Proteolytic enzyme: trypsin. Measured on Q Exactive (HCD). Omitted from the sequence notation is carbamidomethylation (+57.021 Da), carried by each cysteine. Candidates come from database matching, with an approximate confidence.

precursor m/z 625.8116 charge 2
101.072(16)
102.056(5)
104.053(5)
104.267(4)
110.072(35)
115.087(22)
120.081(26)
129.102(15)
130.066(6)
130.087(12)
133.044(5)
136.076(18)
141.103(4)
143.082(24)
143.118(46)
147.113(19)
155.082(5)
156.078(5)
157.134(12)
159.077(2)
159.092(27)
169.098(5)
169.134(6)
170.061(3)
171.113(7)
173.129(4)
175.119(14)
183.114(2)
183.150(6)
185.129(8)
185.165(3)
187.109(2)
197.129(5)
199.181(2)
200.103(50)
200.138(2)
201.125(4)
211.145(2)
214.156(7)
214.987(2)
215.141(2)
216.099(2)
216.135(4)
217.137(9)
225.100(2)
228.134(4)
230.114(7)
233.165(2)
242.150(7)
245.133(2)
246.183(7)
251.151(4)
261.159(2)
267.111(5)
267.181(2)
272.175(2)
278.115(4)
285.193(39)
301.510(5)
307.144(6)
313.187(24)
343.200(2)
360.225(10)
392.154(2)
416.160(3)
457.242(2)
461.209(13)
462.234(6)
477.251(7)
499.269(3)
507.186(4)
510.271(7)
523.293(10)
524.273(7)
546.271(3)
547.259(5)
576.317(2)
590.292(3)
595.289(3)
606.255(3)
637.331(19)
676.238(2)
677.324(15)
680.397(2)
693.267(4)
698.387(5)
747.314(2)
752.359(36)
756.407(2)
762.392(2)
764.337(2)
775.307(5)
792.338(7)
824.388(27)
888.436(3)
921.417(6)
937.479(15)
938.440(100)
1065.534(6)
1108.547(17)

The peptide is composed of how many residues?
11 residues long.

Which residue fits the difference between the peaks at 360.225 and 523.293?
Here the gap is 163.068, a match for tyrosine (Y) with its residue mass of 163.063.

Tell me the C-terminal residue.
The residue is lysine (K).

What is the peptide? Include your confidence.
AAGIWDNYNVK
How sure: very strong

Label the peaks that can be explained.
115.087 (a2), 129.102 (y1-H2O), 130.087 (y1-NH3), 136.076 (immonium Y), 143.082 (b2), 143.118 (internal GI-CO), 147.113 (y1), 159.092 (immonium W), 171.113 (internal GI), 200.103 (b3), 242.150 (internal AGI), 246.183 (y2), 278.115 (internal NY), 285.193 (a4), 313.187 (b4), 343.200 (y3-NH3), 360.225 (y3), 416.160 (internal WDN), 461.209 (y7-NH3++), 499.269 (b5), 507.186 (internal DNYN), 523.293 (y4), 590.292 (y10++), 637.331 (y5), 752.359 (y6), 921.417 (y7-NH3), 938.440 (y7), 1108.547 (y9)

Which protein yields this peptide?
T-complex protein 1 subunit zeta (CCT6, Q5ZJ54, Gallus gallus), residues 490 to 500; number of other genes with the same peptide: 1.

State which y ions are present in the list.
y1, y2, y3, y4, y5, y6, y7, y9 and y10.

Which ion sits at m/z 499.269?
m/z 499.269 is identified as b5, representing the first 5 residues (AAGIW), charge 1+.